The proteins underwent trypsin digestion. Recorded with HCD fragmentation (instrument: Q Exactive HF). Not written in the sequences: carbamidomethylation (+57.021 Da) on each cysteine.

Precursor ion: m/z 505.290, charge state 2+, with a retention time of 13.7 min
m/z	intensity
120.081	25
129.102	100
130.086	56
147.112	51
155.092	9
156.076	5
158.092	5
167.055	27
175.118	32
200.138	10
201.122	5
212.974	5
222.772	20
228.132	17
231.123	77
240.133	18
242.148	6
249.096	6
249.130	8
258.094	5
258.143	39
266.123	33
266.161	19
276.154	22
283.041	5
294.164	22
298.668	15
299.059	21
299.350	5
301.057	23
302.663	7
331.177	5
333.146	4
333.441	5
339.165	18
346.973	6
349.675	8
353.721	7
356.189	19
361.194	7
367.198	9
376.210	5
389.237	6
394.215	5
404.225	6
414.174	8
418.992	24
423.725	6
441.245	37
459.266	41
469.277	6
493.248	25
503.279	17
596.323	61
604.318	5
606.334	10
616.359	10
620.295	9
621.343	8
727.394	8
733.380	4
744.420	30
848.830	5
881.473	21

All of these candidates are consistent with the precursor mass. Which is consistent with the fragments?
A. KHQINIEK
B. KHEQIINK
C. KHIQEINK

Answer: A
For the b and y ions, the match counts are 11 for A, 5 for B and 6 for C.

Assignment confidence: confident, 99%
Explained peaks:
- 147.11: y1
- 276.15: y2
- 389.24: y3
- 503.28: y4
- 616.36: y5
- 744.42: y6
- 881.47: y7
- 441.25: y7(2+)
- 266.16: b2
- 394.22: b3
- 621.34: b5
- 129.10: y1-H2O
- 130.09: y1-NH3
- 258.14: y2-H2O
- 727.39: y6-NH3
- 249.13: b2-NH3
- 376.21: b3-H2O
- 604.32: b5-NH3
- 302.66: b5-NH3(2+)
- 423.73: b7-NH3(2+)
- 356.19: int QIN
- 469.28: int QINI
- 493.25: int HQIN